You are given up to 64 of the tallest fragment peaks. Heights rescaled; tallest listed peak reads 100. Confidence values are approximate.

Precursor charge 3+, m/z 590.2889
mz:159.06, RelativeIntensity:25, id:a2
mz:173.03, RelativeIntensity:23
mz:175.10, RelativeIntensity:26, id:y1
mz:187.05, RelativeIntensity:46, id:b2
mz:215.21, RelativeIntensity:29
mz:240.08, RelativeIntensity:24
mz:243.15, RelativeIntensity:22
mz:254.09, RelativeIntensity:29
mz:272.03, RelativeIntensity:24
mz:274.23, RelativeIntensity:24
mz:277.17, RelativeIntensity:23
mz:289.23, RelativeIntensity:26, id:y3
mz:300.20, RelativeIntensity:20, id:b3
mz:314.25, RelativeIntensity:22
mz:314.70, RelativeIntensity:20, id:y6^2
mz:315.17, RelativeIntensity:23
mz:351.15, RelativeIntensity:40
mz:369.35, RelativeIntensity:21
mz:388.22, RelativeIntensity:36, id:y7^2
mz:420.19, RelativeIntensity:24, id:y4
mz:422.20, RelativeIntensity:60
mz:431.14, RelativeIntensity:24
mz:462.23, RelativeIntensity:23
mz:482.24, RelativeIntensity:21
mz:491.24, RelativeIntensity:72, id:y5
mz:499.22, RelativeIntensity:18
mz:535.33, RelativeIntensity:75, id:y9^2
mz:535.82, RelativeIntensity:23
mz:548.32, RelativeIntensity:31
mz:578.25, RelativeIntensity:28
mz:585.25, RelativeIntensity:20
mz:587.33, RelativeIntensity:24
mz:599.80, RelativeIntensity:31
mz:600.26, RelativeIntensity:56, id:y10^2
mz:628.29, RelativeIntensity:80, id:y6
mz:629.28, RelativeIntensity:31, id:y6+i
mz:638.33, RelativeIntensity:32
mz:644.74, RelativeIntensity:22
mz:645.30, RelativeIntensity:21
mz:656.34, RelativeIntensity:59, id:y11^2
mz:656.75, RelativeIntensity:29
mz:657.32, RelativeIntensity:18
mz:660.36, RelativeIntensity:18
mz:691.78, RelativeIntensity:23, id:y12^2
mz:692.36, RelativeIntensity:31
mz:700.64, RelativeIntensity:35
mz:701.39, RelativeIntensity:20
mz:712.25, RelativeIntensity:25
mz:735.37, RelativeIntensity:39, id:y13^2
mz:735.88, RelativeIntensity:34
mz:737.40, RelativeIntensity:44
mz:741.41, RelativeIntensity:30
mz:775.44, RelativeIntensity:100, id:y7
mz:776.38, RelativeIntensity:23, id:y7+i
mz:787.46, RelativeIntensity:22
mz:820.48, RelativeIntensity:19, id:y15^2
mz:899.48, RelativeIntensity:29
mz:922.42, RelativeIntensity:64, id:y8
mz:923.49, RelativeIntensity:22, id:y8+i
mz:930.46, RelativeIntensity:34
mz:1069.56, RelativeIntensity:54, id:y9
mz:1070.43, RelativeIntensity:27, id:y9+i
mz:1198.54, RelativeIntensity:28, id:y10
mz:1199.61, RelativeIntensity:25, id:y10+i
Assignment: EGLSALEFFFHAMGGR [almost certain]
PTMs: none | Error: +2.6 ppm | Protein match: Multifunctional fusion protein (rpo1C, A9A460) | Residues: 785-800 | Taxon: Nitrosopumilus maritimus | Observed mass: 1767.845 Da | Residues whose order the peaks leave open: none

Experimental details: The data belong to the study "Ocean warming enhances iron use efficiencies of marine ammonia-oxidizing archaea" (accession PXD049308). The material is from Nitrosopumilus maritimus SCM1. Digested with trypsin. Spectra were acquired on Orbitrap Fusion. Fragments were measured at unit resolution, so match them within 0.5 m/z.